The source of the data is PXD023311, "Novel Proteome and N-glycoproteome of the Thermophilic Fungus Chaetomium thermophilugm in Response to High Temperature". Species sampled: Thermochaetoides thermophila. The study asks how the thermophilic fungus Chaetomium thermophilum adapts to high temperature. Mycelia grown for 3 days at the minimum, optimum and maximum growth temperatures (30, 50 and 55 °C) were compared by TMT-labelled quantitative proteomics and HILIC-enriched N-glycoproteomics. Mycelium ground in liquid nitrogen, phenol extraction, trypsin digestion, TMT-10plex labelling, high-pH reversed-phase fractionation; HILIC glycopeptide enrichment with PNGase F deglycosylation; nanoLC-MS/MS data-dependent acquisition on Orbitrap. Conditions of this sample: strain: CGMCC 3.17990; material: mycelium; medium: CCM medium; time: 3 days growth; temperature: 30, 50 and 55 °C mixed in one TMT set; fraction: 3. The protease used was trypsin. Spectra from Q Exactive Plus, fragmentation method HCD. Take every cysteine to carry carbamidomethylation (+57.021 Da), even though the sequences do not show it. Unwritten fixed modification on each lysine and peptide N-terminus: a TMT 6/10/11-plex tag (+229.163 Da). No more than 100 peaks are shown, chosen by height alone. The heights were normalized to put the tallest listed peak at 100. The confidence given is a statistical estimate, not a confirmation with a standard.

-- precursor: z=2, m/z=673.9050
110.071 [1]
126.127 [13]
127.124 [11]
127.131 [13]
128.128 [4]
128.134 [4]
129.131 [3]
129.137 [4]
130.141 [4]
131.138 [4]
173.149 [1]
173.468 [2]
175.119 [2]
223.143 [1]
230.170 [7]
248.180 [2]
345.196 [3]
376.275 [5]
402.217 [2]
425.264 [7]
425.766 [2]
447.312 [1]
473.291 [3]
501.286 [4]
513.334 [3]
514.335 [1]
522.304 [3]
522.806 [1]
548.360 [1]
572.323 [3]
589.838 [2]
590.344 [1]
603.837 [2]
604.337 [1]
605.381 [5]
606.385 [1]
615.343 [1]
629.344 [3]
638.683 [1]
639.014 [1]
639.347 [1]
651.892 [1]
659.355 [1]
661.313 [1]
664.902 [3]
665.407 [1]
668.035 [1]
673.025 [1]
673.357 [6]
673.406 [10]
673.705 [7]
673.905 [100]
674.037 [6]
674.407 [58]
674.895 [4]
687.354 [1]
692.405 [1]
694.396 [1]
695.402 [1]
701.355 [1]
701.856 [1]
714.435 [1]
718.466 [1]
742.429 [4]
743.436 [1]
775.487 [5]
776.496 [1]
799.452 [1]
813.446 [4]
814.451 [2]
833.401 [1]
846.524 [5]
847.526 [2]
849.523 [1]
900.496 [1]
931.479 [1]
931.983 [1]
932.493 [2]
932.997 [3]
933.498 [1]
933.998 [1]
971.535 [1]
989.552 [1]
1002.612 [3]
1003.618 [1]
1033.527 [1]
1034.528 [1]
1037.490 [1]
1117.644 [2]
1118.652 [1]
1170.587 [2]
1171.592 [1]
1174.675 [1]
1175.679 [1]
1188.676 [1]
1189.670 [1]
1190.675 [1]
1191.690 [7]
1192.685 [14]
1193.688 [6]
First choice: DGVAGIGTAK (prob. 0.99)
Mods: only the fixed ones; Theoretical neutral mass: 1345.7971 Da; Mass error: -1.2 ppm; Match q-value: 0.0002; Source protein: Uncharacterized protein (CTHT_0006390, G0RYE3); Residues: 392-401; Organism: Chaetomium thermophilum; Measured neutral mass: 1345.795 Da
Assigned peaks:
  376.28 y1
  447.31 y2
  548.36 y3
  605.38 y4
  718.47 y5
  775.49 y6
  846.52 y7
  1002.61 y9
  345.20 b1
  402.22 b2
  501.29 b3
  572.32 b4
  629.34 b5
  742.43 b6
  799.45 b7
  900.50 b8
  971.54 b9
  714.44 a6
  664.90 prec-H2O²⁺
  673.91 prec²⁺
  230.17 tag ion
  126.13 reporter
  127.12 reporter
  127.13 reporter
  128.13 reporter
  128.13 reporter
  129.13 reporter
  129.14 reporter
  130.14 reporter
  131.14 reporter
  606.39 y4 iso1
  665.41 prec-H2O²⁺ iso1
  674.41 prec²⁺ iso1
  743.44 b6 iso1
  776.50 y6 iso1
  847.53 y7 iso1
  1003.62 y9 iso1